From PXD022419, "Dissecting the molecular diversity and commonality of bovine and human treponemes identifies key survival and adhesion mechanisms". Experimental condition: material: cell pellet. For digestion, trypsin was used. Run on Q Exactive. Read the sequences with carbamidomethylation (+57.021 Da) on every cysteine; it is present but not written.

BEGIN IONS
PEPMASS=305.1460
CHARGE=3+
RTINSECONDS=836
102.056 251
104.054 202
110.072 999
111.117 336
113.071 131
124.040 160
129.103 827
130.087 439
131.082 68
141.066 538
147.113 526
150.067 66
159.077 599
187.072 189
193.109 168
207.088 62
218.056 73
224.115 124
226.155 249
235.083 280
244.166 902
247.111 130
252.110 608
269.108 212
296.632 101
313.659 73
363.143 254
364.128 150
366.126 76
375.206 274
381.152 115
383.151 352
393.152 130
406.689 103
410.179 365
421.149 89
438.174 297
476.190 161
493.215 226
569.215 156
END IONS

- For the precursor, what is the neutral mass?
  The expression (m/z − 1.00728) × 3 evaluates to 912.416 Da.

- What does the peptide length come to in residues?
  Length: 8 residues.

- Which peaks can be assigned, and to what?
  y1 +K 147.113; y2 +P 244.166; y3 +M 375.206; y5^2 +NH 313.659; y7^2 +GE 406.689; b2 +TG 159.077; y1-18 129.103; y1-17 130.087; y2-18 226.155; b2-18 141.066; a2 131.082; internal GE 187.072; internal NH-28 224.115; internal NH 252.110; internal HM 269.108; internal ENH-18 363.143; internal ENH 381.152; internal NHM 383.151; internal GENH 438.174; imm(E) 102.056; imm(M) 104.054; imm(H) 110.072

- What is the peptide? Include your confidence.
  TGENHMPK [0.99]

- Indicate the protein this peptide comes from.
  Tyrosine phenol-lyase (tpl, A0A0B7GY79, Treponema phagedenis), residues 398 to 405.

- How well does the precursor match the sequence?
  The calculated m/z comes out at 305.1447, for an error of +4.2 ppm.